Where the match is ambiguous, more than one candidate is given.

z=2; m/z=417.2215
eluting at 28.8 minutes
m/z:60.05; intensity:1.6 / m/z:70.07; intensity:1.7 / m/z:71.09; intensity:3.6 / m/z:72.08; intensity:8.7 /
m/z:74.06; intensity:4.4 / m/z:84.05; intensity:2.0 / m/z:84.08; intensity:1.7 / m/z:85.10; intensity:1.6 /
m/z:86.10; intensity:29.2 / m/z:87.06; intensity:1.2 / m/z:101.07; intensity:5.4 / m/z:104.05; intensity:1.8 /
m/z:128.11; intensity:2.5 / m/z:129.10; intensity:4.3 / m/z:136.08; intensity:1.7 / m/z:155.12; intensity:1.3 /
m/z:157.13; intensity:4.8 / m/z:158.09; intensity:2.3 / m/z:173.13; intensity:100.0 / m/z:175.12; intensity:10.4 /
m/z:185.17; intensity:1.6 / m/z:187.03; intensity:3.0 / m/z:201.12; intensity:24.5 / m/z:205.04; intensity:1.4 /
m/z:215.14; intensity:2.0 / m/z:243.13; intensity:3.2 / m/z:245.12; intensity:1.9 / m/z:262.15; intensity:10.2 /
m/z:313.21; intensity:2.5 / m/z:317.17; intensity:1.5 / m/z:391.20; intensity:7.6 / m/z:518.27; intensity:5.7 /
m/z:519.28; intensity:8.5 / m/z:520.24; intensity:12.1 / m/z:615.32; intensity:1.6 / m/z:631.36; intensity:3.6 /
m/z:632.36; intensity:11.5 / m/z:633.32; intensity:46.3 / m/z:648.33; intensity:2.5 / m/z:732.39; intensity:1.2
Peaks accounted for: 175.12 y1, 262.15 y2, 391.20 y3, 520.24 y4, 633.32 y5, 317.17 y5^2+, 732.39 y6, 201.12 b2, 158.09 y1-NH3, 245.12 y2-NH3, 74.06 a1, 173.13 a2, 215.14 int. LE-CO, 243.13 int. LE, 60.05 imm. S, 72.08 imm. V, 84.05 imm. E-H2O, 86.10 imm. L/I
Putative peptide: TVLEESR
Match confidence: 99%
Lower-ranked matches: none found
Formula: C34H60N10O14; Theoretical neutral mass: 832.4290 Da; Precursor error: -0.7 ppm; Share of listed intensity explained: 79%; Bond coverage: 6 of 6; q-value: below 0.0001; Neutral mass: 832.428 Da; Residues whose order the peaks leave open: none

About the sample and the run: Protein digestion was performed with trypsin. The instrument used was Q Exactive.